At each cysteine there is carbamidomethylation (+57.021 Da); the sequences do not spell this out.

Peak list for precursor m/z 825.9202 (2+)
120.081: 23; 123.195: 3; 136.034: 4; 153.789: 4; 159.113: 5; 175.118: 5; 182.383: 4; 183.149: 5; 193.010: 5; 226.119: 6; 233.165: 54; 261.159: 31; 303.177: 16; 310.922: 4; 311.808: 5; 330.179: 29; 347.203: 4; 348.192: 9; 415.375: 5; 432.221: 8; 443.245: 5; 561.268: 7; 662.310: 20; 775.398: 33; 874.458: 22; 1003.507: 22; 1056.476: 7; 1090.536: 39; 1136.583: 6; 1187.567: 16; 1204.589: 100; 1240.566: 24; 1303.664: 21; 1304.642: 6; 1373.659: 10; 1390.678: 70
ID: FISVNSEVLTEEQR [secure]
Mods: none
Formula: C71H115N19O26
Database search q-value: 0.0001
Order taken from the database: F1-I2
Assignments: 1204.589 -> y10, 1390.678 -> y12, 233.165 -> a2, 1090.536 -> y9, 775.398 -> y6, 261.159 -> b2, 330.179 -> b3-H2O, 120.081 -> immonium F, 874.458 -> y7, 1003.507 -> y8, 1303.664 -> y11, 662.310 -> y5, 303.177 -> y2, 1187.567 -> y10-NH3, 1373.659 -> y12-NH3, 348.192 -> b3, 432.221 -> y3, 561.268 -> y4, 175.118 -> y1

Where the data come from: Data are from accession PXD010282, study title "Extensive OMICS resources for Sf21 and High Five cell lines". Species in the dataset: Spodoptera frugiperda and Trichoplusia ni. Conditions of this sample: strain: High Five; material: cells; extract: tryptic peptides, high pH reversed-phase prefractionated; method: MaxQuant Andromeda peak list, HCD FTMS. Cleaved with trypsin. Multiply charged fragments may be listed at their singly charged m/z, since the data were charge-deconvoluted.